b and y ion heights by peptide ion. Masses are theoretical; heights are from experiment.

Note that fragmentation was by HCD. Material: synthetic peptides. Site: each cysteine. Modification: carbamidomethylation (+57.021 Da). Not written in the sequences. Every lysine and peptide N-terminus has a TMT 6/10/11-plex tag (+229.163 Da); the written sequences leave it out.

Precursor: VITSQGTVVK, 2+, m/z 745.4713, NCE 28
329.24 100 b1
376.28 76 y1
442.32 73 b2
475.34 40 y2
543.37 32 b3
574.41 13 y3
581.36 2 y9^2
630.40 22 b4
675.46 11 y4
732.48 43 y5
758.46 32 b5
815.48 10 b6
860.54 17 y6
916.53 10 b7
947.57 22 y7
1015.60 18 b8
1048.62 42 y8
1114.67 25 b9
1161.70 44 y9

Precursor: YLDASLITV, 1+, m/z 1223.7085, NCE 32
219.13 2 y2
393.23 36 b1
506.32 24 b2
621.34 100 b3
692.38 40 b4
779.41 94 b5
892.50 80 b6
1005.58 47 b7
1106.63 11 b8

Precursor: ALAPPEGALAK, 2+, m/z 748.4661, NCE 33
301.21 26 b1
376.28 14 y1
414.29 52 b2
447.31 13 y2
457.78 5 y7^2
485.33 100 b3
506.31 48 y8^2
560.40 6 y3
582.38 4 b4
631.43 3 y4
688.46 10 y5
808.48 3 b6
817.50 3 y6
865.50 1 b7
914.55 13 y7
936.54 2 b8
1011.60 59 y8
1049.62 2 b9
1082.64 10 y9
1120.66 2 b10
1195.72 4 y10